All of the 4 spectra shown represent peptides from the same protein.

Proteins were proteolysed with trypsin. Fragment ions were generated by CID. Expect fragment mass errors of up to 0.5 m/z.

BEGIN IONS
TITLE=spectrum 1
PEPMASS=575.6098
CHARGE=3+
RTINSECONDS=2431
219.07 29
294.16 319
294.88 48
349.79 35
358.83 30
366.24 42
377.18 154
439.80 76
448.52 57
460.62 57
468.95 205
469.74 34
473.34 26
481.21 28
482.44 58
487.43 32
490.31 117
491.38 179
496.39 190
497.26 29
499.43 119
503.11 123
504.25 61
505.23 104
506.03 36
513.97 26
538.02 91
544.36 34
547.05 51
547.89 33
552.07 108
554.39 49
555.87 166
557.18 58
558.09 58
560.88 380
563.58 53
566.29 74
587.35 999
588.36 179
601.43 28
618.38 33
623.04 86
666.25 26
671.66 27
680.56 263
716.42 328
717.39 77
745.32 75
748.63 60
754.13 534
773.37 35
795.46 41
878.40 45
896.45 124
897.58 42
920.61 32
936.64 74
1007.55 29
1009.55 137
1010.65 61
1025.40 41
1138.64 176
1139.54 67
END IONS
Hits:
  AFM[+15.9949]DGKETIEPLSDR (secure, 99%)
Assigned peaks:
m/z 219.07: b(2)
m/z 294.16: y(5)^2+
m/z 358.83: y(6)^2+
m/z 366.24: b(3)
m/z 377.18: y(3)
m/z 481.21: b(4)
m/z 490.31: y(4)
m/z 496.39: b(9)-H2O^2+
m/z 503.11: y(13)^3+
m/z 505.23: b(9)^2+
m/z 552.07: y(14)^3+
m/z 560.88: b(10)-H2O^2+
m/z 587.35: y(5)
m/z 588.36: y(5) M+1
m/z 618.38: b(11)^2+
m/z 623.04: y(11)^2+
m/z 666.25: b(6)
m/z 680.56: y(12)^2+
m/z 716.42: y(6)
m/z 717.39: y(6) M+1
m/z 754.13: y(13)^2+
m/z 795.46: b(7)
m/z 878.40: b(8)-H2O
m/z 896.45: b(8)
m/z 897.58: b(8) M+1
m/z 1009.55: b(9)
m/z 1010.65: b(9) M+1
m/z 1138.64: b(10)
m/z 1139.54: b(10) M+1

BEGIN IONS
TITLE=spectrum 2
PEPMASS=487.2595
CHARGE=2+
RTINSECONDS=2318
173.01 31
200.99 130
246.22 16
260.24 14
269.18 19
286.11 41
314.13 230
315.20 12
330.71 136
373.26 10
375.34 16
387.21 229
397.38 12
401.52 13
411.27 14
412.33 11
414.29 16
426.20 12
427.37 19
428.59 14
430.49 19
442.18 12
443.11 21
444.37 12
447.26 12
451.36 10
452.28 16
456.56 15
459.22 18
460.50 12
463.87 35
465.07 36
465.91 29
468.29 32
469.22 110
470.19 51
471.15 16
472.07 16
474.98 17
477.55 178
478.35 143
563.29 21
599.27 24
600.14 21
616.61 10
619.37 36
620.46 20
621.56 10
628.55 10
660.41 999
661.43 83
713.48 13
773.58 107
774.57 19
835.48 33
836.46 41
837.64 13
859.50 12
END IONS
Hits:
  AEIPGMTVR (secure, 99%)
Assigned peaks:
m/z 173.01: a(2)
m/z 200.99: b(2)
m/z 286.11: a(3)
m/z 314.13: b(3)
m/z 330.71: y(6)^2+
m/z 387.21: y(7)^2+
m/z 468.29: b(5)
m/z 563.29: y(5)
m/z 599.27: b(6)
m/z 660.41: y(6)
m/z 661.43: y(6) M+1
m/z 773.58: y(7)
m/z 774.57: y(7) M+1

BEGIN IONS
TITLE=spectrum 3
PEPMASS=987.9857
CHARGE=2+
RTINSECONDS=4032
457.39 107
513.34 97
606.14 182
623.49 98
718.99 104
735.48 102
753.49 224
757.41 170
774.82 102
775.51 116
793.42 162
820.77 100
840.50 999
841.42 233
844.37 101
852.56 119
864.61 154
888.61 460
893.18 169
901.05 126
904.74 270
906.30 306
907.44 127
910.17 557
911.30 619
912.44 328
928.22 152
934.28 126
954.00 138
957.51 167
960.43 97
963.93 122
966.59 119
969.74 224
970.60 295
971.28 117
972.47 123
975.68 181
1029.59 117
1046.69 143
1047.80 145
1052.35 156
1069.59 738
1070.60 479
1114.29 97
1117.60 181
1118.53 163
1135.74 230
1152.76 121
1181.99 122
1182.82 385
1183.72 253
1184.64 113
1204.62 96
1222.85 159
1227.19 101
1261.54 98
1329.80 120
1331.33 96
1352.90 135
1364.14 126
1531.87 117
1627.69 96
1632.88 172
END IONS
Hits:
  SALATDSFLSAASFQETTK (secure, 99%)
Assigned peaks:
m/z 606.14: y(5)
m/z 735.48: y(6)-H2O
m/z 753.49: y(6)
m/z 775.51: b(8)-H2O
m/z 793.42: b(8)
m/z 840.50: y(7)
m/z 841.42: y(7) M+1
m/z 852.56: y(16)^2+
m/z 888.61: b(9)-H2O
m/z 906.30: b(9)
m/z 907.44: b(9) M+1
m/z 911.30: y(8)
m/z 912.44: y(8) M+1
m/z 975.68: b(10)-H2O
m/z 1046.69: b(11)-H2O
m/z 1069.59: y(10)
m/z 1070.60: y(10) M+1
m/z 1117.60: b(12)-H2O
m/z 1118.53: b(12)-H2O M+1
m/z 1135.74: b(12)
m/z 1182.82: y(11)
m/z 1183.72: y(11) M+1
m/z 1204.62: b(13)-H2O
m/z 1222.85: b(13)
m/z 1329.80: y(12)
m/z 1531.87: y(14)
m/z 1632.88: y(15)

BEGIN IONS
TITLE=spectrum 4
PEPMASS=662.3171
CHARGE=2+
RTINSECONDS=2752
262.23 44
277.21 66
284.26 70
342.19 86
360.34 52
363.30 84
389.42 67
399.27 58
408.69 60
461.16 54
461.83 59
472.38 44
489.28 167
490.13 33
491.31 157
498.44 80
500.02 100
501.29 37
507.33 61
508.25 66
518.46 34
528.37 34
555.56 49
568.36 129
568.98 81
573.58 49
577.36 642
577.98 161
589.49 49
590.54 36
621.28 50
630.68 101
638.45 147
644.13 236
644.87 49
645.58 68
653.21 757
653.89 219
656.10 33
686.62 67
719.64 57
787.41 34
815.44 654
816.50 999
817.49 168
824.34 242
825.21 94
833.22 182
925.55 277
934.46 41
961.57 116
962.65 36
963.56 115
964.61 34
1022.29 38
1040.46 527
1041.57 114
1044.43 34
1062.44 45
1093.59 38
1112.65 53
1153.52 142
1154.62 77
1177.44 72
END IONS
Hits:
  AVIDTWM[+15.9949]QTDK (secure, 99%)
Assigned peaks:
m/z 262.23: y(2)
m/z 284.26: b(3)
m/z 363.30: y(3)
m/z 399.27: b(4)
m/z 491.31: y(4)
m/z 568.36: y(9)-H2O^2+
m/z 577.36: y(9)^2+
m/z 621.28: y(5)-NH3
m/z 638.45: y(5)
m/z 653.21: prec-H2O^2+
m/z 815.44: b(7)-H2O
m/z 824.34: y(6)
m/z 825.21: y(6) M+1
m/z 833.22: b(7)
m/z 925.55: y(7)
m/z 961.57: b(8)
m/z 962.65: b(8) M+1
m/z 1040.46: y(8)
m/z 1041.57: y(8) M+1
m/z 1044.43: b(9)-H2O
m/z 1062.44: b(9)
m/z 1153.52: y(9)
m/z 1154.62: y(9) M+1
m/z 1177.44: b(10)

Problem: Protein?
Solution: DNA-directed RNA polymerase subunit beta' (rpoC, A0A1M5ZRN0, Butyrivibrio fibrisolvens).

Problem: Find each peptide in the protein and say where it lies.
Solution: AVIDTWMQTDK (699-709), AEIPGMTVR (822-830), AFMDGKETIEPLSDR (831-845), SALATDSFLSAASFQETTK (1135-1153).

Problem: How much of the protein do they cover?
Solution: 4%, that is 54 of 1242 residues.